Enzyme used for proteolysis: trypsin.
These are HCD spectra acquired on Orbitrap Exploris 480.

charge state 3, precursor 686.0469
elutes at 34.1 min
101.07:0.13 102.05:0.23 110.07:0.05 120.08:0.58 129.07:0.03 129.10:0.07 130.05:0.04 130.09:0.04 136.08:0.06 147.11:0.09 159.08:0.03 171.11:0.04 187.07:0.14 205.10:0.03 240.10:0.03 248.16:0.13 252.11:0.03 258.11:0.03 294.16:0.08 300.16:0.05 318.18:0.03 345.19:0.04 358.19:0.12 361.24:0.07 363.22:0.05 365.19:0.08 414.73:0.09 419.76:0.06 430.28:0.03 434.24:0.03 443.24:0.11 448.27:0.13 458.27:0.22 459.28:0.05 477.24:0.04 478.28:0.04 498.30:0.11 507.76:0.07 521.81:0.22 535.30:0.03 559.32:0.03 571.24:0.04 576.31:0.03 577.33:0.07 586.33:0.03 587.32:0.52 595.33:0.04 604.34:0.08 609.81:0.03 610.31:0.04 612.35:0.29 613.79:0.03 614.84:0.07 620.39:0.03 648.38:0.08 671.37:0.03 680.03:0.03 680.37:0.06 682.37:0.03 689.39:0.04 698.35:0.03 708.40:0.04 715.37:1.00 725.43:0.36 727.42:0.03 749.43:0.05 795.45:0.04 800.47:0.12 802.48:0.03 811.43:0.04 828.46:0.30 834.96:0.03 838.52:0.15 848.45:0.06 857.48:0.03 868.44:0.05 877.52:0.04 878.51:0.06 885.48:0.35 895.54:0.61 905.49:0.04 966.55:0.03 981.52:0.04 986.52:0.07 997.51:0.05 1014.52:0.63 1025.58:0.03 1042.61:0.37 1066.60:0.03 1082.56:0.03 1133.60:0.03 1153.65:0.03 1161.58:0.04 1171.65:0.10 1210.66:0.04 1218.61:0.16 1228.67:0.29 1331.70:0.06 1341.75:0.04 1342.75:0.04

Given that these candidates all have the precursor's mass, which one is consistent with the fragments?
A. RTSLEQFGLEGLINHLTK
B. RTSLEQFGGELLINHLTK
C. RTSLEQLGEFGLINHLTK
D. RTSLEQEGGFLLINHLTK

Option C.

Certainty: 99%
Fragment ions: Imm-Q (101.07); Imm-E (102.05); Imm-H (110.07); Imm-F (120.08); y1-18 (129.10); y1-17 (130.09); y1 (147.11); GE-28 internal (159.08); LG internal (171.11); GE internal (187.07); FG internal (205.10); EQ-18 internal (240.10); y2 (248.16); NH internal (252.11); EQ internal (258.11); b5^2 (294.16); LGE internal (300.16); FGL internal (318.18); b3 (345.19); b6^2 (358.19); y3 (361.24); y6^2 (363.22); INH internal (365.19); b7^2 (414.73); y7^2 (419.76); a4 (430.28); b8-18^2 (434.24); b8^2 (443.24); y8^2 (448.27); b4 (458.27); y4 (498.30); b9^2 (507.76); y9^2 (521.81); a5 (559.32); y10^2 (586.33); b5 (587.32); y5-17 (595.33); b11^2 (609.81); b11^2 13C (610.31); y5 (612.35); y11^2 (614.84); parent-17^3 (680.37); b6-17 (698.35); y6-17 (708.40); b6 (715.37); y6 (725.43); a7 (800.47); b7-17 (811.43); b7 (828.46); y7 (838.52); b15^2 (848.45); a8 (857.48); y8-18 (877.52); y8-17 (878.51); b8 (885.48); y8 (895.54); a9 (986.52); b9 (1014.52); y9-17 (1025.58); y9 (1042.61); a10 (1133.60); y10-18 (1153.65); b10 (1161.58); y10 (1171.65); y11-18 (1210.66); b11 (1218.61); y11 (1228.67); b12 (1331.70); y12 (1341.75); y12 13C (1342.75)